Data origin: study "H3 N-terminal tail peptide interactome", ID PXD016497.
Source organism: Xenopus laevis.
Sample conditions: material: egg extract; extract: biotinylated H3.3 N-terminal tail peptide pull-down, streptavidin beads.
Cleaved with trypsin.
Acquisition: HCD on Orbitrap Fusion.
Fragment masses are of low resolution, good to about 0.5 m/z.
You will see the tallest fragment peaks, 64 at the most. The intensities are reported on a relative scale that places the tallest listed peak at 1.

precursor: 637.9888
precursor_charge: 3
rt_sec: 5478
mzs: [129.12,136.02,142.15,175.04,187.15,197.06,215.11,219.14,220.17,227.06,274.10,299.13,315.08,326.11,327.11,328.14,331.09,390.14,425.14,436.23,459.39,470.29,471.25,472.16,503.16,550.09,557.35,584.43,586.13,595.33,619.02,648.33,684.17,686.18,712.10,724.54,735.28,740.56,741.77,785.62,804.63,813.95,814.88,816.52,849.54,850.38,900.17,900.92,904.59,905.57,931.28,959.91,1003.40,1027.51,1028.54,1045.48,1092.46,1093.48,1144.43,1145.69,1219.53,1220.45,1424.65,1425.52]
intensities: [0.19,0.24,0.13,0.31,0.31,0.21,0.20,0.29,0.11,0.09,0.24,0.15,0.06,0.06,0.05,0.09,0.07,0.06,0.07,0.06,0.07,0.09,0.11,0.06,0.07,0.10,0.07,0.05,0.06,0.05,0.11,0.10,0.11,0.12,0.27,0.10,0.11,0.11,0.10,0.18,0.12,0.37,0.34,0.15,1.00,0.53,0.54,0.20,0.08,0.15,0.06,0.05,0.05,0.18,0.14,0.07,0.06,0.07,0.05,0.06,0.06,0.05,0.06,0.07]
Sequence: LTAGFWQTWRDFEVR 99%
Modifications: none; Molecular formula: C90H126N24O23; Monoisotopic mass: 1910.9428 Da; Matched intensity: 43%; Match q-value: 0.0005; Protein match: Pre-mRNA-splicing factor SYF1 (xab2.L, A0JPH9); Position in protein: 690-704; Neutral mass: 1910.945 Da
Assigned peaks:
ion	m/z
y(13) 2+	849.54
y(14) 2+	900.17
y(12) 2+	813.95
a(2)	187.15
y(1)	175.04
y(10) 2+	712.10
y(2)	274.10
b(2)-H2O	197.06
b(2)	215.11
y(11) 2+	785.62
b(8)	905.57
y(9) 2+	619.02
y(5)-NH3 or a(6)	648.33
y(4)	550.09
a(4)	315.08